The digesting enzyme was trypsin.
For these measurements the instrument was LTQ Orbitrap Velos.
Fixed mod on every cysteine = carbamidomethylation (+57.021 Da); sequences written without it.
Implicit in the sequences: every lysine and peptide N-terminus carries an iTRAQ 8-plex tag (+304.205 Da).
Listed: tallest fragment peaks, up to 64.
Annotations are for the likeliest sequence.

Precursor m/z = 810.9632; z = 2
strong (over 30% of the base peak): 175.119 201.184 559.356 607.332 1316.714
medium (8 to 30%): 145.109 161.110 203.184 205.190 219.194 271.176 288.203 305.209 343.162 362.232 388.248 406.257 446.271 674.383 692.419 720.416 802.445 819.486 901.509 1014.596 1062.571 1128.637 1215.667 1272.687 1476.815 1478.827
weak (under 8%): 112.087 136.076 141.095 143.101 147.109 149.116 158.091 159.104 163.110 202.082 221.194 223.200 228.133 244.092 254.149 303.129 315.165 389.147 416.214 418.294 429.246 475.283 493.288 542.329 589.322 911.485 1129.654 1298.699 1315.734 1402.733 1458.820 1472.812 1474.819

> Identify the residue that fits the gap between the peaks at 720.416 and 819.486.
With a residue mass of 99.068, valine (V) matches the gap of 99.070.

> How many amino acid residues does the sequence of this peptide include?
Residue count: 12.

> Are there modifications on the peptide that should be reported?
No, none to report.

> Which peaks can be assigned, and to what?
175.12 = y1, 288.20 = y2, 446.27 = y4, 559.36 = y5, 674.38 = y6, 802.45 = y7, 901.51 = y8, 1014.60 = y9, 1128.64 = y10, 1215.67 = y11, 406.26 = b1, 493.29 = b2, 607.33 = b3, 720.42 = b4, 819.49 = b5, 1062.57 = b7, 158.09 = y1-NH3, 271.18 = y2-NH3, 429.25 = y4-NH3, 542.33 = y5-NH3, 475.28 = b2-H2O, 589.32 = b3-H2O, 692.42 = a4, 202.08 = int(SN), 228.13 = int(NI), 244.09 = int(QD), 315.17 = int(SNI), 343.16 = int(VQD), 112.09 = immonium R-NH3

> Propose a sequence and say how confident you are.
TSNIVQDLGTLR
ID confidence: 99%

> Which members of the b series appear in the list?
b1, b2, b3, b4, b5 and b7.

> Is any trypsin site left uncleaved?
It has none.